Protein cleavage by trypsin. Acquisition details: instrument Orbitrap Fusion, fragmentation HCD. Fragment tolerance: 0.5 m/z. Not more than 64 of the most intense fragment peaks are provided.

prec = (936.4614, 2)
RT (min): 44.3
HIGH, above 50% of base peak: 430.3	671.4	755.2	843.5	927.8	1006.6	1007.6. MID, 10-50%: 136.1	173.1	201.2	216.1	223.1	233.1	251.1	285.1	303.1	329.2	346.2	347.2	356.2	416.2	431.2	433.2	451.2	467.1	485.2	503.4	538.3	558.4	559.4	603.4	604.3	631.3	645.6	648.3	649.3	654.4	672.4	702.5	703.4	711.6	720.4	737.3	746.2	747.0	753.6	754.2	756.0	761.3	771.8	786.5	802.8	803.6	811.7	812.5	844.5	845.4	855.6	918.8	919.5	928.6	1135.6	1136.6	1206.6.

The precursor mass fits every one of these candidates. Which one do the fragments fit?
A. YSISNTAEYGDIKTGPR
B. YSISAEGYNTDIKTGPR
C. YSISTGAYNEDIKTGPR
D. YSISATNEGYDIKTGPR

Choice A (YSISNTAEYGDIKTGPR). b and y ions matched to peaks: 18 for A, 10 for B, 11 for C and 14 for D.

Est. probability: 99%
Peaks accounted for: 223.1 is a2, 233.1 is b2-H2O, 251.1 is b2, 329.2 is y3, 346.2 is b3-H2O, 430.3 is y4, 431.2 is y4 M+1, 433.2 is b4-H2O, 451.2 is b4, 558.4 is y5, 559.4 is y5 M+1, 648.3 is b6-H2O, 649.3 is b6-NH3, 654.4 is y12++ or y6-NH3, 671.4 is y6, 672.4 is y6 M+1, 711.6 is y13++, 720.4 is b7-NH3, 737.3 is b7, 755.2 is y14++, 786.5 is y7, 811.7 is y15++, 843.5 is y8, 844.5 is y8 M+1, 927.8 is precursor-H2O++, 1006.6 is y9, 1007.6 is y9 M+1, 1135.6 is y10, 1136.6 is y10 M+1, 1206.6 is y11